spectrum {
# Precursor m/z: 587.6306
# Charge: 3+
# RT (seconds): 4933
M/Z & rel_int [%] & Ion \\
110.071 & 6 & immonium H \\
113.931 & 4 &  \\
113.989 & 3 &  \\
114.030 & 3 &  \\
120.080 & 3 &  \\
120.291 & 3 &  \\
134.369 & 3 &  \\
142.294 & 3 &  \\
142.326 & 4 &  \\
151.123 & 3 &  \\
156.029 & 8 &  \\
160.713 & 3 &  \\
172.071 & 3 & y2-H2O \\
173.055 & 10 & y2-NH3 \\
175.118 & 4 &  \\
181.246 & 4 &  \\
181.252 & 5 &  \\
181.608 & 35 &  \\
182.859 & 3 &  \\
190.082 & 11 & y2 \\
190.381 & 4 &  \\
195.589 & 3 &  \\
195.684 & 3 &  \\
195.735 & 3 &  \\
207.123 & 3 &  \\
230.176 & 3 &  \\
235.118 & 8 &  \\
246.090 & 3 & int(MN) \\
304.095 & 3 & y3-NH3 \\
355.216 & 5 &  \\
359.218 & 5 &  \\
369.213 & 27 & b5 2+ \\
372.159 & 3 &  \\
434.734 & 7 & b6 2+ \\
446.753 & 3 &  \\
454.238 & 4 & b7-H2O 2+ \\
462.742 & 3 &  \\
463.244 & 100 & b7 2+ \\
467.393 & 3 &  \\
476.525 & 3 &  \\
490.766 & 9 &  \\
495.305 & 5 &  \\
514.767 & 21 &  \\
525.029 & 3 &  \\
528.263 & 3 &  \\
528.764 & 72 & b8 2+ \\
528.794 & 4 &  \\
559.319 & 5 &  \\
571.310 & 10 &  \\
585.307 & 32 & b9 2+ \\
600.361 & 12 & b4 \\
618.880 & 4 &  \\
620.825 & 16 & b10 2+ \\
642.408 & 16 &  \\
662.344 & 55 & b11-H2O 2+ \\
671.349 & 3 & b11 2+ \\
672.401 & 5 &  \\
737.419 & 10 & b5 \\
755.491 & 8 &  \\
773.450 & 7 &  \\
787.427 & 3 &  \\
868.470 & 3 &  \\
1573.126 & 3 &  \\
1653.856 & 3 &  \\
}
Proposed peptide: (tmt)-VVGDHMGMLATVMNG
Conf.: high
Chemical formula: C71[13C]4H126N19[15N]O22S3
Intensity explained: 60%
Backbone bonds with an ion: 9 of 14
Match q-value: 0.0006
From protein: Uridylate kinase (pyrH, P0A7F1)
Residues: 74-88
Neutral mass: 1759.870 Da
Termini: one end was not made by the enzyme

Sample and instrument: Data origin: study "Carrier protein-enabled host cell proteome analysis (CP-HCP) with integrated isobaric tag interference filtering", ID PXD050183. This one is from Escherichia coli. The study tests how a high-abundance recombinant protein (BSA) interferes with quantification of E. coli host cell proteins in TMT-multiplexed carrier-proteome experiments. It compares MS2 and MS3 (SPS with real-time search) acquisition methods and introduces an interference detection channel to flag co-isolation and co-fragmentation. Sample conditions: strain: DH5-alpha; material: cell lysate digest; medium: LB broth. Cleavage enzyme: trypsin. Peptides were fragmented with HCD and the spectra were recorded on Orbitrap Fusion.